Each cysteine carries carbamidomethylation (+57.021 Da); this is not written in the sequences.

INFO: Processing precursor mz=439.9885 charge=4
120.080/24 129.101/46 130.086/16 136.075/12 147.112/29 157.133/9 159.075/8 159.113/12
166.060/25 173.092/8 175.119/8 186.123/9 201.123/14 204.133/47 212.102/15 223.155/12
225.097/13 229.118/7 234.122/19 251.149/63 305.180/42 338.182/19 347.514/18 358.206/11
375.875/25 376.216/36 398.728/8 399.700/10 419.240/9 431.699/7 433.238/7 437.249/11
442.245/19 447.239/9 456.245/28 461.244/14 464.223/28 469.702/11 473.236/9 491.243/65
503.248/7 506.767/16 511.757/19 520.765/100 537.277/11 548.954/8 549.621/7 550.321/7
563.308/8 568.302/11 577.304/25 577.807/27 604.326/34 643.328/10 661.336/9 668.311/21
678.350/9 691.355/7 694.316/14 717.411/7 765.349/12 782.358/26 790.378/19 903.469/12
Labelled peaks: {"147.112": "y1", "204.133": "y2", "305.180": "y3", "376.216": "y4", "491.243": "y5", "604.326": "y6", "717.411": "y7", "251.149": "b2", "338.182": "b3", "437.249": "b4", "456.245": "b8++", "520.765": "b9++", "347.514": "b9+++", "577.304": "b10++", "691.355": "b12++", "461.244": "b12+++", "129.101": "y1-H2O", "130.086": "y1-NH3", "186.123": "y2-H2O", "358.206": "y4-H2O", "473.236": "y5-H2O", "419.240": "b4-H2O", "447.239": "b8-H2O++", "511.757": "b9-H2O++", "568.302": "b10-H2O++", "223.155": "a2", "159.075": "TG internal", "173.092": "AT internal", "201.123": "LD-CO internal", "225.097": "HS internal", "229.118": "LD internal", "577.807": "b10++ iso1"}
Peptide matches: {"LHSVLHSHELLDATGK": "99%"}
Chemical formula: C77H125N23O24
Calculated mass: 1755.9268 Da
Share of listed intensity explained: 64%
From protein: Centromere/kinetochore protein zw10 homolog (czw-1, Q19642)
Protein positions: 293-308
Organism: Caenorhabditis elegans
Neutral mass: 1755.925 Da
Residues the ladder does not order: L1-H2, L5-H8

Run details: The biological source of the sample is Caenorhabditis elegans. Recorded for this sample: material: embryos; treatment: heat stress (26 °C); extract: GFP-Trap immunoprecipitation. The protein sample was treated with trypsin for digestion. Instrument: Orbitrap Exploris 480 (fragmentation by HCD).